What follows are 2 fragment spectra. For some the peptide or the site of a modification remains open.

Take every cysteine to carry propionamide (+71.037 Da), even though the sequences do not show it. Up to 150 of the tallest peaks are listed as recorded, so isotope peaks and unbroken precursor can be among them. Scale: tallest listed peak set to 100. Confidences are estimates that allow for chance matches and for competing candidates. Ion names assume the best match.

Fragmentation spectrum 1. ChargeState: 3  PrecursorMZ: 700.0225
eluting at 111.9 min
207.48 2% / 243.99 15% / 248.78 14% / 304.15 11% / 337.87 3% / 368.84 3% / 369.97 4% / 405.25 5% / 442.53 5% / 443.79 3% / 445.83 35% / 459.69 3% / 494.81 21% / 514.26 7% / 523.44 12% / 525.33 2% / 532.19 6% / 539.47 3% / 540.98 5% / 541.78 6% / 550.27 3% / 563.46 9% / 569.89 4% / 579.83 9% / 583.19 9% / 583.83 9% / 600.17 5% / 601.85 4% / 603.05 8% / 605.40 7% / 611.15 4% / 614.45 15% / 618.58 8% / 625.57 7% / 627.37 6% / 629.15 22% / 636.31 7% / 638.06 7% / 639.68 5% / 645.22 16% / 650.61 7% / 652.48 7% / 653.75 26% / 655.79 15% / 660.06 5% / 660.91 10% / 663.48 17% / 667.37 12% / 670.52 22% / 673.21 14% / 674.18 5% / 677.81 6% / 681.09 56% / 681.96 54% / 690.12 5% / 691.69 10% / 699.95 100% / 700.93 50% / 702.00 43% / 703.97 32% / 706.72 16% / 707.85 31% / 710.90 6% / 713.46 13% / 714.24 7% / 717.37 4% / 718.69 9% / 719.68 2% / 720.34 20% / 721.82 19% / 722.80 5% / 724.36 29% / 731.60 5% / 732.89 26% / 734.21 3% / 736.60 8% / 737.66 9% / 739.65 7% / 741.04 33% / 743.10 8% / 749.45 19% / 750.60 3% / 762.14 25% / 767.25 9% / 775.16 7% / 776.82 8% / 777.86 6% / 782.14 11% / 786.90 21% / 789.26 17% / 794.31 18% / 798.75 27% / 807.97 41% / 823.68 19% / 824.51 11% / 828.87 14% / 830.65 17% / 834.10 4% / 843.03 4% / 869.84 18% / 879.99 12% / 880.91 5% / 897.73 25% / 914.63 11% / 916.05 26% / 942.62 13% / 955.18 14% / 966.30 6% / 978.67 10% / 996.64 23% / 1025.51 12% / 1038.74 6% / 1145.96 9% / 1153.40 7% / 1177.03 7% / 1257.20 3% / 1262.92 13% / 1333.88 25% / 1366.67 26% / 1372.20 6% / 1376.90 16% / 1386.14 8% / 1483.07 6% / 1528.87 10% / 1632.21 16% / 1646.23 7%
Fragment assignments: none made
Candidates, best first: no peptide assigned

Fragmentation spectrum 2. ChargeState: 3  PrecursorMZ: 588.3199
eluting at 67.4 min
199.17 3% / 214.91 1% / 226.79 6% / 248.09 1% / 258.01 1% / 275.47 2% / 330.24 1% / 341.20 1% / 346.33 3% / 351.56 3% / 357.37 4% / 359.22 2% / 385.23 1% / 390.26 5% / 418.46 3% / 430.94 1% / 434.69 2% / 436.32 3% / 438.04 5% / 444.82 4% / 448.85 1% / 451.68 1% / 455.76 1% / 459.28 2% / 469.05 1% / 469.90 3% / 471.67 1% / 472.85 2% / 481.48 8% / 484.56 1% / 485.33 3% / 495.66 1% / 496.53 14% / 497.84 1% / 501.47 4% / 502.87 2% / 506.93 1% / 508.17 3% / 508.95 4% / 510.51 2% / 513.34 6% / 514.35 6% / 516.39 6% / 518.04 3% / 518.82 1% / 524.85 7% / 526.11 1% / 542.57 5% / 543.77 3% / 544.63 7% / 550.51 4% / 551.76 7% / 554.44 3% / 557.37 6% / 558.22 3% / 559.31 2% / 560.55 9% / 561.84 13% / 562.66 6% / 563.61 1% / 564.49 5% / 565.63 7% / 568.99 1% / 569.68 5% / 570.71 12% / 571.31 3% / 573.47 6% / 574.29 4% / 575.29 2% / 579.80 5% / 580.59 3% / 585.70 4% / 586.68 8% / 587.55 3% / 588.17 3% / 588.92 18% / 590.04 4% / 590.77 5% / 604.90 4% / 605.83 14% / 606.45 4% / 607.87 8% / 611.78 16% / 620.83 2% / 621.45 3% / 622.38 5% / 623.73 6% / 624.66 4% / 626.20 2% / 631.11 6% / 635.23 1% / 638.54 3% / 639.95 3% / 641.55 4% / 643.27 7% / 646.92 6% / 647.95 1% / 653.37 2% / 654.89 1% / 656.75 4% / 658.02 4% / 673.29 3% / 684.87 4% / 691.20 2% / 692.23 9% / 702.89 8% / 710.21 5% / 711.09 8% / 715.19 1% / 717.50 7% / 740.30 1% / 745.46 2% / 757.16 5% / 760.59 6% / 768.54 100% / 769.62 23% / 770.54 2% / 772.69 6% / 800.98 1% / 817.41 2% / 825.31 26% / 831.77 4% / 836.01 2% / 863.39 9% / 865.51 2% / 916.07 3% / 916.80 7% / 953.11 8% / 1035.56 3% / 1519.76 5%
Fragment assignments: 768.54 is y15++ | 825.31 is y16++ | 646.92 is y13++ | 390.26 is y3 | 199.17 is a2 | 865.51 is y8
Candidates, best first:
1. IINEPTAASLAYGADKK with an M+1 precursor (confidence 95%)

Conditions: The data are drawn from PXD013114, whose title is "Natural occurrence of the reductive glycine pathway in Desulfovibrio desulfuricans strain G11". The biological source of the sample is Desulfovibrio falkowii. Tests whether Desulfovibrio desulfuricans strain G11 fixes CO2 through the reductive glycine pathway. Label-free proteomes of cells grown autotrophically (H2/CO2/sulphate) were compared with cells grown heterotrophically with added acetate (acetate/H2/CO2/sulphate), in biological replicates; only two heterotrophic runs are in this set. Recorded for this sample: strain: G11 (DSM 7057); material: cells; medium: heterotrophic (acetate/H2/CO2/sulphate); time: late exponential phase. Peptides were produced with trypsin as the protease. MS/MS on LTQ Orbitrap, fragmentation by CID. Fragment tolerance: 0.5 m/z.